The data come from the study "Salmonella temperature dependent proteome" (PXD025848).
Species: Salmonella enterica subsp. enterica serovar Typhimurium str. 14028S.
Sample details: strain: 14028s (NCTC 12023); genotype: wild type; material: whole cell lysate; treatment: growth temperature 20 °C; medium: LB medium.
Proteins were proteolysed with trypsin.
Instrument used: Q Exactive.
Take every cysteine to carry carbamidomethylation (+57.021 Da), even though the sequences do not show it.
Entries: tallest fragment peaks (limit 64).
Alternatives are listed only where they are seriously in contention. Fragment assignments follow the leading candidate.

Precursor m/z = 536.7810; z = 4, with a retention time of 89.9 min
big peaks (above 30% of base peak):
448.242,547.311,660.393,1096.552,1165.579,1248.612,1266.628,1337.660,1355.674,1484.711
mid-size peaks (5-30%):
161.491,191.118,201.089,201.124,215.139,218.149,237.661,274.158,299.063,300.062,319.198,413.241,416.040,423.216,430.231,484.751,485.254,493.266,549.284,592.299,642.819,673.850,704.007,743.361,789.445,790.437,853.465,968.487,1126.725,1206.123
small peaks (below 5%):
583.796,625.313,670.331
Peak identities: y2 218.15, y3 319.20, y4 448.24, y5 547.31, y5++ 274.16, y6 660.39, y7 789.45, b7 853.47, b8 968.49, b8++ 484.75, b9 1096.55, b10++ 592.30, b11++ 642.82, b12 1355.67, b13 1484.71, y2-NH3 201.12, y4-H2O 430.23, b10-H2O 1165.58, b11-H2O 1266.63, b12-H2O 1337.66, a2 191.12, int AE 201.09, int AEIV 413.24
Peptide: AFDHRLIDQSTAEIVETAK (99%)
Modifications: none
Theoretical neutral mass: 2143.0909 Da
Bonds covered: 11 of 18
Observed mass: 2143.095 Da
Order not shown by the fragments: A1-I7, A18-K19